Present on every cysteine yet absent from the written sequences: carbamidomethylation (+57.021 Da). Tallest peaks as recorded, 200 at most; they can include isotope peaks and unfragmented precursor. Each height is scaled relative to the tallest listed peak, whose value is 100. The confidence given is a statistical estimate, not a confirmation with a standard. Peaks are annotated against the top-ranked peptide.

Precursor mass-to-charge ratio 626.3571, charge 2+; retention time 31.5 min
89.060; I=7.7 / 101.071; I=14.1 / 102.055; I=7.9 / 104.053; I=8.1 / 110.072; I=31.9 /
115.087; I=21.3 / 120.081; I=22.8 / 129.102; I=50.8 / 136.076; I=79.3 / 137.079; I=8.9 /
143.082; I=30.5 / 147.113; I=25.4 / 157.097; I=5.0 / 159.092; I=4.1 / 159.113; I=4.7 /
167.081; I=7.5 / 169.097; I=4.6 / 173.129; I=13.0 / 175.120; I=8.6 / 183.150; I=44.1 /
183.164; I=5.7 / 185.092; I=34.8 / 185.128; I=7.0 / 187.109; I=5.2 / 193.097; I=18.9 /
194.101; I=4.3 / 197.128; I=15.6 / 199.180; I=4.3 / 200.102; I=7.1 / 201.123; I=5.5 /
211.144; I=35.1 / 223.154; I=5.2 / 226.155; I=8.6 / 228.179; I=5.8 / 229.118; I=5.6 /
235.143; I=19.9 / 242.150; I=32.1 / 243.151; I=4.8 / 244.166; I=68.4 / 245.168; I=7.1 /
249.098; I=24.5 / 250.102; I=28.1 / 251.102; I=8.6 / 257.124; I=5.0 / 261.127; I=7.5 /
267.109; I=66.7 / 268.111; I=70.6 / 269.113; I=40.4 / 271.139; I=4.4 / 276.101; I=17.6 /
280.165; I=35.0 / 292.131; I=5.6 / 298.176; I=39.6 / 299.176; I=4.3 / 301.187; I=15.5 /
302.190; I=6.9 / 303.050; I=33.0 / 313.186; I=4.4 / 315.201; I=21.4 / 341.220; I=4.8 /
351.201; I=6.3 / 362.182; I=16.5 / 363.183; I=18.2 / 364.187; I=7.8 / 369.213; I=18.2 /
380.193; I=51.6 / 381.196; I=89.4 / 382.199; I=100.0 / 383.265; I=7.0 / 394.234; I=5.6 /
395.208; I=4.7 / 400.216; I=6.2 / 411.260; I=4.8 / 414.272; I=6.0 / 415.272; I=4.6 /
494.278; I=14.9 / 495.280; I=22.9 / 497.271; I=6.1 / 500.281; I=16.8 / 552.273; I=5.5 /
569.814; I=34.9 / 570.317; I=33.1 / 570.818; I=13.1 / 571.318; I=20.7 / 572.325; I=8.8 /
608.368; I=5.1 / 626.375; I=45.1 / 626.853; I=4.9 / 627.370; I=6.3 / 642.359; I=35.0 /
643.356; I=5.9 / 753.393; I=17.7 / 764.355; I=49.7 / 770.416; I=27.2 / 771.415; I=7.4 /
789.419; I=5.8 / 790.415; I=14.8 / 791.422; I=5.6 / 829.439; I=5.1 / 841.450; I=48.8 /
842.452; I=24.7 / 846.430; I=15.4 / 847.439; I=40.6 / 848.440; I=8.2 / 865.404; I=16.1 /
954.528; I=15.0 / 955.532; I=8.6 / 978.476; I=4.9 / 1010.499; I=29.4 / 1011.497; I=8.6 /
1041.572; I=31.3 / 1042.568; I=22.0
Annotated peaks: 147.113 y1 | 244.166 y2 | 315.201 y3 | 500.281 y5 | 642.359 y7 | 770.416 y8 | 841.450 y9 | 954.528 y10 | 1041.572 y11 | 569.814 y12(2+) | 211.144 b2 | 298.176 b3 | 411.260 b4 | 129.102 y1-H2O | 226.155 y2-H2O | 753.393 y8-NH3 | 280.165 b3-H2O | 183.150 a2 | 383.265 a4 | 200.102 internal AAG | 257.124 internal AGQ | 271.139 internal AQA | 313.186 internal LAQ | 369.213 internal PSLA | 400.216 internal SLAQ | 497.271 internal PSLAQ | 101.071 Imm-Q | 245.168 y2 isotope | 570.317 y12(2+) isotope | 570.818 y12(2+) 2nd isotope | 643.356 y7 isotope | 771.415 y8 isotope | 842.452 y9 isotope | 955.532 y10 isotope | 1042.568 y11 isotope
Matches:
* LPSLAQAAGQAPK - almost certain
Modifications: none
Molecular formula: C55H94N16O17
Precursor mass error: +1.1 ppm
Intensity explained: 35%
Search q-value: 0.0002
Species: Caulobacter vibrioides
Measured neutral mass: 1250.700 Da
Specificity: one end was not made by the enzyme
Order not fixed by the main ion series: G9-Q10

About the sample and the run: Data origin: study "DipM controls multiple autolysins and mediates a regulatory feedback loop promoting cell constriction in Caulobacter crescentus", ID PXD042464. The sample material stems from Caulobacter vibrioides. Conditions of this sample: strain: NA1000 derivative; material: cells; extract: anti-FLAG co-immunoprecipitation after formaldehyde crosslinking. Proteins were cut into peptides with trypsin. Recorded with HCD fragmentation (instrument: Q Exactive Plus).